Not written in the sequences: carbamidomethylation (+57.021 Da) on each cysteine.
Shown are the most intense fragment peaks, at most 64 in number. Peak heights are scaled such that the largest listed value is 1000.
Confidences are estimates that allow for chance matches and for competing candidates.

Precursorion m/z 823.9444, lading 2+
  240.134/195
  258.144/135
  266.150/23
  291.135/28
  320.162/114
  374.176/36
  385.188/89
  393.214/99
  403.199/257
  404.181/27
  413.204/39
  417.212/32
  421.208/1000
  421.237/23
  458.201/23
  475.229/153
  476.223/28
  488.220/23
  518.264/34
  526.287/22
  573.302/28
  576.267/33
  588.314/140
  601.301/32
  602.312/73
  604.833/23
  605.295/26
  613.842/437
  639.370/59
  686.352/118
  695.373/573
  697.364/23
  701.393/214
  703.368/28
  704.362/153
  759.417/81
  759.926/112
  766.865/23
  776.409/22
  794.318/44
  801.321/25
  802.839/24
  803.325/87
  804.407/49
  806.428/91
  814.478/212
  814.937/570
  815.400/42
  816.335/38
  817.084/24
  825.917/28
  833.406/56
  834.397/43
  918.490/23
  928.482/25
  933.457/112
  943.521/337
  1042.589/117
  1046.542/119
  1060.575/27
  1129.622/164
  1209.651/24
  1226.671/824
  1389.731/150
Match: Q[+0.9840]KYPSVELLINGER
Certainty: 99%
Other contenders: none
Modifications: deamidation on Q1; Theoretical neutral mass: 1645.8675 Da; Precursor mass error: +4.1 ppm; Intensity explained: 81%; Bonds covered: 10 of 13; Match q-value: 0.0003; Measured neutral mass: 1645.874 Da; Residues the ladder does not order: N11-R14
Peaks accounted for:
421.21 → b3
1226.67 → y11
695.37 → y12²⁺
814.94 → precursor-H2O²⁺
613.84 → y11²⁺
943.52 → y8
403.20 → b3-H2O
701.39 → y6
814.48 → y7
240.13 → b2-H2O
1129.62 → y10
475.23 → y4
704.36 → b6
1389.73 → y12
588.31 → y5
258.14 → b2
686.35 → b6-H2O
1042.59 → y9
393.21 → a3
759.42 → y13²⁺
639.37 → internal-PSVELL
833.41 → b7
815.40 → b7-H2O
413.20 → internal-PSVE
518.26 → b4
417.21 → b7²⁺
404.18 → b3-NH3
605.30 → b5
928.48 → b8-H2O
1209.65 → y11-NH3
604.83 → y11-H2O²⁺
458.20 → y4-NH3
526.29 → internal-PSVEL

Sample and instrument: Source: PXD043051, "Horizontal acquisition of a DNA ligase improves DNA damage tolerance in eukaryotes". Biological source: Adineta vaga. Sample details: material: whole animal soluble protein extract. Digest: trypsin. Instrument of acquisition: timsTOF Pro.